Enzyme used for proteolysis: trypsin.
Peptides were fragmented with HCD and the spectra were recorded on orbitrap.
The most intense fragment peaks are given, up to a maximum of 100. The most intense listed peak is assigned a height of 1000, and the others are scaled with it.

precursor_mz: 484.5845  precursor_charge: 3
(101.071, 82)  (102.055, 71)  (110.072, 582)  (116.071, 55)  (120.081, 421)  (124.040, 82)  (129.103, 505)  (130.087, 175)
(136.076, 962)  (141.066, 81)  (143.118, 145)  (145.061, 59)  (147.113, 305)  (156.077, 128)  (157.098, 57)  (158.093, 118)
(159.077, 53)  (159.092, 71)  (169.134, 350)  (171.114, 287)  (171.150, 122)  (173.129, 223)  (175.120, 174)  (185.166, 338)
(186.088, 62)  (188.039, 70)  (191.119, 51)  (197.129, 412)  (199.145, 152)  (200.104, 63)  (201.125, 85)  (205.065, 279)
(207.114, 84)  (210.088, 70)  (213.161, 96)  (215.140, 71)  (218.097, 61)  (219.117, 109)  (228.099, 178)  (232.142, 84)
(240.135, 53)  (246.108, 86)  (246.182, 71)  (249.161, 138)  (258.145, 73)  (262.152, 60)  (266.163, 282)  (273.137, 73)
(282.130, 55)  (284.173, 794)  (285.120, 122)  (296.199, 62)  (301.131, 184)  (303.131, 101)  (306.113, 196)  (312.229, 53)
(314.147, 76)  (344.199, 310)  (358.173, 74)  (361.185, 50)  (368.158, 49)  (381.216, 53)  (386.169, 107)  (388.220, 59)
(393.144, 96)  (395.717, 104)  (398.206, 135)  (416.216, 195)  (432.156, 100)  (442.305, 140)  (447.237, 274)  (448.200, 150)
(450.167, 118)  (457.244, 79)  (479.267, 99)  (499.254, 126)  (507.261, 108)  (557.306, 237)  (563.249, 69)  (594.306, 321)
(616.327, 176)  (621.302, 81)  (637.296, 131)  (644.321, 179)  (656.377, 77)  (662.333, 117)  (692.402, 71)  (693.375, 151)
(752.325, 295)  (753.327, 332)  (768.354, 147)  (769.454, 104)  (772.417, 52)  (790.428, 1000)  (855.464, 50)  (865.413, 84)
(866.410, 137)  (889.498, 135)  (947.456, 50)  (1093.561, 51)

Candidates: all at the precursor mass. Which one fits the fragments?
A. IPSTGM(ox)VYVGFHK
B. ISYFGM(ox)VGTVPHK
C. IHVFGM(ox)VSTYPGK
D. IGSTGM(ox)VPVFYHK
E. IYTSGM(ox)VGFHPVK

Option D, IGSTGM(ox)VPVFYHK.

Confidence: 0.99
Fragment assignments: 147.11 [y1], 284.17 [y2], 447.24 [y3], 594.31 [y4], 693.38 [y5], 790.43 [y6], 395.72 [y6 2+], 889.50 [y7], 1093.56 [y9], 171.11 [b2], 258.15 [b3], 416.22 [b5], 563.25 [b6], 129.10 [y1-H2O], 130.09 [y1-NH3], 266.16 [y2-H2O], 240.14 [b3-H2O], 398.21 [b5-H2O], 499.25 [b6-CH4SO], 644.32 [b12-H2O 2+], 143.12 [a2], 388.22 [a5], 228.10 [internal GST-H2O], 246.11 [internal GST], 296.20 [internal VPV], 303.13 [internal GSTG], 306.11 [internal TGM(ox)], 344.20 [internal PVF], 393.14 [internal STGM(ox)], 448.20 [internal FYH], 507.26 [internal PVFY], 110.07 [immonium H], 120.08 [immonium F], 136.08 [immonium Y]